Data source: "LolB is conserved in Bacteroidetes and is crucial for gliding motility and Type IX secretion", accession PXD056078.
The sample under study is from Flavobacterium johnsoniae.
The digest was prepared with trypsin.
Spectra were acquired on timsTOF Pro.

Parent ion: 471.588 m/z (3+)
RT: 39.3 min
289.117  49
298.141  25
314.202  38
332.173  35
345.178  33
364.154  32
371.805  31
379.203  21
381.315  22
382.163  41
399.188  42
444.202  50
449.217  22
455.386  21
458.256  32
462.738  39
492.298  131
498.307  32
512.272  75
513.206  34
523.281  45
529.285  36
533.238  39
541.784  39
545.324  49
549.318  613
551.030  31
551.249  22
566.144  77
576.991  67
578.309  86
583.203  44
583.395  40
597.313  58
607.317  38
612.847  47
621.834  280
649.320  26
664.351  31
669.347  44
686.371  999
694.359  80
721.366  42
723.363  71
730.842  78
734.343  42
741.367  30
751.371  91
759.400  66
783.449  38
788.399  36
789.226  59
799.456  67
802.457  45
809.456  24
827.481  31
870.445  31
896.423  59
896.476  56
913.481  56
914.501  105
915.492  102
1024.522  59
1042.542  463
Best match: GISIENLHGIGFR
Confidence in the match: 90%
Intensity explained: 54%
Cleavages seen: 8 of 12
Observed mass: 1411.742 Da
Residues the ladder does not order: G1-I2, E5-N6, G11-R13
Annotated peaks: 379.203 = y3, 492.298 = y4, 549.318 = y5, 578.309 = y10++, 621.834 = y11++, 669.347 = y6-NH3, 686.371 = y6, 799.456 = y7, 896.476 = y8-NH3, 1024.522 = y9-H2O, 1042.542 = y9